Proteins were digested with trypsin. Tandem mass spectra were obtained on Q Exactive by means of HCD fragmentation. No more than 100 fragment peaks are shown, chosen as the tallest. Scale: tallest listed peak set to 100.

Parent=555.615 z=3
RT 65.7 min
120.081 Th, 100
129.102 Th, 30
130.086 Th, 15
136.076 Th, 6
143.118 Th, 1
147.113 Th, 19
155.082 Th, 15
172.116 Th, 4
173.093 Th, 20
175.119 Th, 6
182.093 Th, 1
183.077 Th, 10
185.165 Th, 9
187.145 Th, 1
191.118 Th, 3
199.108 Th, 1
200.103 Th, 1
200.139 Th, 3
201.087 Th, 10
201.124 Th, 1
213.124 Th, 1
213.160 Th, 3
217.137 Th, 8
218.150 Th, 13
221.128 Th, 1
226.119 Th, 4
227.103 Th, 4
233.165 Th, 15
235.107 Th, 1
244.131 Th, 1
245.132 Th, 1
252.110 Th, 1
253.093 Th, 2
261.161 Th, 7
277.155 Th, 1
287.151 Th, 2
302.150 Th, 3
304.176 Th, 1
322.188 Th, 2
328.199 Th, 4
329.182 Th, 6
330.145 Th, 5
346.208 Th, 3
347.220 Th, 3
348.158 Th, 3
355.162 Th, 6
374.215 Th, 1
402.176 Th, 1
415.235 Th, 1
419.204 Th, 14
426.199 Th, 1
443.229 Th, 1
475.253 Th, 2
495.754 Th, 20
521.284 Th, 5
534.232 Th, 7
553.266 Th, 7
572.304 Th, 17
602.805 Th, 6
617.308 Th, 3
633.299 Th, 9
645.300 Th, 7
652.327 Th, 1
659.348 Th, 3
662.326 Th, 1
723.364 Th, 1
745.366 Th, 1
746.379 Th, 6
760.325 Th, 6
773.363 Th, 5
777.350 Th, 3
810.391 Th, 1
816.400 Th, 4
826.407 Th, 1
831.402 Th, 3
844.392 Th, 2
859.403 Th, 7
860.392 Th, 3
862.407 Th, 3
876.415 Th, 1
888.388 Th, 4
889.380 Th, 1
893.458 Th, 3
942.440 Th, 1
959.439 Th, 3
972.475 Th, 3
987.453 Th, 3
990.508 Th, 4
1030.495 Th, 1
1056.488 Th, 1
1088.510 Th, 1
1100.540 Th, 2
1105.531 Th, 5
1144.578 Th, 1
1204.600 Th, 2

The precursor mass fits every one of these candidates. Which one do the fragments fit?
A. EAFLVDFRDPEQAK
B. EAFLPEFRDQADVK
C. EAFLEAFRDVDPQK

Answer: A
Totals of matched b and y ions: 14 for A, 11 for B and 7 for C.

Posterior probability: 0.99
Annotated peaks: y1 at 147.113 | y2 at 218.150 | y3 at 346.208 | y4 at 475.253 | y5 at 572.304 | y8 at 990.508 | y8 2+ at 495.754 | y9 at 1105.531 | y9 2+ at 553.266 | y10 at 1204.600 | y10 2+ at 602.805 | y11 2+ at 659.348 | b2 at 201.087 | b3 at 348.158 | y1-H2O at 129.102 | y1-NH3 at 130.086 | y2-H2O at 200.139 | y2-NH3 at 201.124 | y3-H2O at 328.199 | y3-NH3 at 329.182 | y7-NH3 at 826.407 | y9-NH3 at 1088.510 | b2-H2O at 183.077 | b3-H2O at 330.145 | b4-H2O at 443.229 | a2 at 173.093 | internal LV-CO at 185.165 | internal PE-CO at 199.108 | internal QA at 200.103 | internal LV at 213.160 | internal PE at 227.103 | internal FL-CO at 233.165 | internal FL at 261.161 | internal FR at 304.176 | internal PEQ at 355.162 | internal DFR at 419.204 | internal PEQA at 426.199 | internal DFRD at 534.232 | Imm-F at 120.081